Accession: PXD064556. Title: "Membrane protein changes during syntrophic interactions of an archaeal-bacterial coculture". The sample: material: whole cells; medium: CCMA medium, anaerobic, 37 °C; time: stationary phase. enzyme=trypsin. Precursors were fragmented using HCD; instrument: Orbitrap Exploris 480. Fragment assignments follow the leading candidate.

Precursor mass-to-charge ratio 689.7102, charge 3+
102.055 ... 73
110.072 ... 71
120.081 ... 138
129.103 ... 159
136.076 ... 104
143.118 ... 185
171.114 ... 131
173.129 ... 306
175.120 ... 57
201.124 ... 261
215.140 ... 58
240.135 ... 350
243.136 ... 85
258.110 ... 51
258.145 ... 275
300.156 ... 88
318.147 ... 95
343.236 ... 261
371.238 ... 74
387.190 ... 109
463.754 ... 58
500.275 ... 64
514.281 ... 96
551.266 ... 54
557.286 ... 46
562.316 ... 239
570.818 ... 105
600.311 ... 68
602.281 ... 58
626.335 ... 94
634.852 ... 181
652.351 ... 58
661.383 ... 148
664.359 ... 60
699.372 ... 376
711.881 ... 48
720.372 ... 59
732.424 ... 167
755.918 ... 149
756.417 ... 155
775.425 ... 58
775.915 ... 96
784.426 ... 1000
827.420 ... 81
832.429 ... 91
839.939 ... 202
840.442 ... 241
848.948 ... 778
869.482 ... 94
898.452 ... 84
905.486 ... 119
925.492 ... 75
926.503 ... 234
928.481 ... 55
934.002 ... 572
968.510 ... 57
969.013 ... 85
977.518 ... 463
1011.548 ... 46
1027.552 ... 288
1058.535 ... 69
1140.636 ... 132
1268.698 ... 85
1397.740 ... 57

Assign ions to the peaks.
{"Imm-E": 102.055, "Imm-H": 110.072, "y1-H2O": 129.103, "internal GL-CO": 143.118, "internal GL": 171.114, "a2": 173.129, "b2": 201.124, "internal LT": 215.140, "b3-H2O": 240.135, "internal LE": 243.136, "internal EQ": 258.110, "b3": 258.145, "internal GLE": 300.156, "internal SGLE": 387.190, "y9^2+": 463.754, "b5": 500.275, "y10^2+": 514.281, "y5": 562.316, "y11^2+": 570.818, "y12-NH3^2+": 626.335, "y12^2+": 634.852, "y6": 661.383, "y13^2+": 699.372, "y7": 732.424, "y14^2+": 755.918, "y14^2+ M+1": 756.417, "y15-H2O^2+": 775.425, "y15-NH3^2+": 775.915, "y15^2+": 784.426, "y16-H2O^2+": 839.939, "y16-NH3^2+": 840.442, "y16^2+": 848.948, "y8": 869.482, "y17^2+": 905.486, "y18-NH3^2+": 925.492, "y9": 926.503, "y18^2+": 934.002, "y19-H2O^2+": 968.510, "y19-NH3^2+": 969.013, "y19^2+": 977.518, "y10": 1027.552, "y11": 1140.636, "y12": 1268.698, "y13": 1397.740}

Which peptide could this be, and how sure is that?
LSGLEGLEQLTGHAVGMARK
Probability correct: 99%
Close rivals: none in contention
Further peaks fit a co-eluting peptide: AAEDKFGLPEIAYISTESK [z=3] - y5 551.266, y6 664.359, y7 827.420, b8 832.429, y8 898.452